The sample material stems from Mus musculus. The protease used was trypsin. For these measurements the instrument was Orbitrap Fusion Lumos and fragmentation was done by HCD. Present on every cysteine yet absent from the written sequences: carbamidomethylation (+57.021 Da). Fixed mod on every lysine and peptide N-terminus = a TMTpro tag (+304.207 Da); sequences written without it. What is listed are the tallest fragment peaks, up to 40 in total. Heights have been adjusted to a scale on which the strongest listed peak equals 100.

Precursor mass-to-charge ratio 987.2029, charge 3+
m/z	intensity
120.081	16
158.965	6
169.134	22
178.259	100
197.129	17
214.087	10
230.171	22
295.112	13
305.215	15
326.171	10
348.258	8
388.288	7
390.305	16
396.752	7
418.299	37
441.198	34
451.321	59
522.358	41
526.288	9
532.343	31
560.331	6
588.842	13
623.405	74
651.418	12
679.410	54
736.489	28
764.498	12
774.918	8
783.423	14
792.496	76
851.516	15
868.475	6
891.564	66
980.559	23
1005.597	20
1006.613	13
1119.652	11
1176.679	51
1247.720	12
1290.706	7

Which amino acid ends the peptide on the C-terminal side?
Lysine [K].

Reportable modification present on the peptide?
Yes, the following: oxidation on M13.

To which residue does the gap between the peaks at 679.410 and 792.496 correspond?
Observed difference: 113.086. Matching residue: leucine or isoleucine (L/I). Residue mass: 113.084.

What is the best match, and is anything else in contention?
INFLVNNGGGQFM(+15.99)APVEDITAK
Confidence in the match: very high, 99%
Other candidates: none close

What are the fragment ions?
120.081 -> immonium F, 169.134 -> PV-CO internal, 197.129 -> PV internal, 295.112 -> FM(+15.99) internal, 305.215 -> intact tag, 326.171 -> PVE internal, 390.305 -> a1, 418.299 -> b1, 441.198 -> PVED internal, 451.321 -> y1, 522.358 -> y2, 532.343 -> b2, 588.842 -> y8²⁺, 623.405 -> y3, 651.418 -> a3, 679.410 -> b3, 736.489 -> y4, 764.498 -> a4, 792.496 -> b4, 851.516 -> y5, 891.564 -> b5, 980.559 -> y6, 1005.597 -> b6, 1119.652 -> b7, 1176.679 -> b8, 1247.720 -> y9, 1290.706 -> b10

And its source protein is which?
Peroxisomal trans-2-enoyl-CoA reductase (Pecr, Q99MZ7), residues 101 to 122.